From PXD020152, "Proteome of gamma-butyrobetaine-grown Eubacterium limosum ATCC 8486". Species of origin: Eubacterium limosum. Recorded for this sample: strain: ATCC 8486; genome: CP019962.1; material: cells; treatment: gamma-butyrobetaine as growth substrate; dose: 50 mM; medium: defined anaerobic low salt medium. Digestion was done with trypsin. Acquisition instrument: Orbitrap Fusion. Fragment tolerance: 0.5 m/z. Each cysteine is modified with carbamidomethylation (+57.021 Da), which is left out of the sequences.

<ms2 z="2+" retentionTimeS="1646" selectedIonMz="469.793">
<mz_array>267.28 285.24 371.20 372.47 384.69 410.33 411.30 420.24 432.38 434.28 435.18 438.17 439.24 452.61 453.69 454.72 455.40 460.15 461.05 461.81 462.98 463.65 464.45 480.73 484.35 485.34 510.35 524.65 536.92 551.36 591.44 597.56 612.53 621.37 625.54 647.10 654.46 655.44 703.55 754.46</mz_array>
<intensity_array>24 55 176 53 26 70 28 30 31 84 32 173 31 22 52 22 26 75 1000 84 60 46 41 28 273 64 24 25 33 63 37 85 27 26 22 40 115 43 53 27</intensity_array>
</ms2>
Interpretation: QGVGILPVR, probability 99%
Mods: none
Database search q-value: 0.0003
Neutral mass: 937.571 Da
Explained peaks: 267.28 [b3-H2O], 285.24 [b3], 371.20 [y3], 438.17 [b5-NH3], 439.24 [b5-NH3 iso1], 455.40 [b5], 461.05 [precursor-H2O^2+], 484.35 [y4], 485.34 [y4 iso1], 551.36 [b6-NH3], 597.56 [y5], 654.46 [y6], 655.44 [y6 iso1]